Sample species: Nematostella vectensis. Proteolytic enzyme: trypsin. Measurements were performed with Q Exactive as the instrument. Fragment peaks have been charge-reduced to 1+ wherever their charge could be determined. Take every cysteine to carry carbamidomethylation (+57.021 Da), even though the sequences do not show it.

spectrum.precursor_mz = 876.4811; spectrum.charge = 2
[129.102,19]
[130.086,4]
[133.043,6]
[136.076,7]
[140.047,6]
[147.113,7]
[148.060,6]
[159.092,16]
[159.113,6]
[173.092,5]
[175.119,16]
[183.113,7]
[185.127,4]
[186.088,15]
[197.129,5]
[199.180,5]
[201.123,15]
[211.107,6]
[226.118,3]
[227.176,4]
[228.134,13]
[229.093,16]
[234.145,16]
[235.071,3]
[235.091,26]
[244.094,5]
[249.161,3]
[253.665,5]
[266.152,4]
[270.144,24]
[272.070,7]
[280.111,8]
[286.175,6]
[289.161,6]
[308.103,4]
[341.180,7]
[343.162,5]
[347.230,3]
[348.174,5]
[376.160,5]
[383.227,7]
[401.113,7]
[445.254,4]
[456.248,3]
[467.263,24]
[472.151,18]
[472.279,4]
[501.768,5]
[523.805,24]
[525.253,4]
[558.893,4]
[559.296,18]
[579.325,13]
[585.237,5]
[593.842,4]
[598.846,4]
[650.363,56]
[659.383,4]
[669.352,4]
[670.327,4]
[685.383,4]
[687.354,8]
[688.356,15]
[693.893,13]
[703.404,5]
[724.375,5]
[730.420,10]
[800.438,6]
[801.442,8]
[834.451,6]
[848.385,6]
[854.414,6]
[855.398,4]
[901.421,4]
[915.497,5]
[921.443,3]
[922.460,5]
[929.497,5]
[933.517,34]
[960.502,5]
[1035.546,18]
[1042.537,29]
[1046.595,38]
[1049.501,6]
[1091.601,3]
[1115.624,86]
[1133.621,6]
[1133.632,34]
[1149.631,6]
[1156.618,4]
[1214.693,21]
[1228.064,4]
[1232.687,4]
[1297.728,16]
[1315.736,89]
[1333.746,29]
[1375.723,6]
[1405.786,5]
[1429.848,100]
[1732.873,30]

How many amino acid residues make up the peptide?
18 amino acid residues.

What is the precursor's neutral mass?
The value is 1750.948 Da, the product of (m/z − 1.00728) and 2.

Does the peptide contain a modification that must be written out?
No modifications to list.

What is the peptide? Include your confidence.
1. LGASHLAPSVLSVTAISE (near certain, 99%)

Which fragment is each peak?
y1 (148.060) | int. TA (173.092) | int. LS-H2O (183.113) | int. LA (185.127) | int. LS (201.123) | y2 (235.091) | int. TAI (286.175) | y3 (348.174) | b10++ (467.263) | b11++ (523.805) | b6 (579.325) | b7 (650.363) | y7-H2O (688.356) | b15-H2O++ (693.893) | y8-H2O (801.442) | b9 (834.451) | b10-H2O (915.497) | b10 (933.517) | b11 (1046.595) | b12-H2O (1115.624) | b12 (1133.632) | b13-H2O (1214.693) | b13 (1232.687) | b14-H2O (1315.736) | b14 (1333.746) | y14-H2O (1405.786)

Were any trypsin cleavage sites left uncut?
No missed cleavages.

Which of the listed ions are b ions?
b6, b7, b9, b10, b11, b12, b13 and b14.

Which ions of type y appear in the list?
y1, y2 and y3.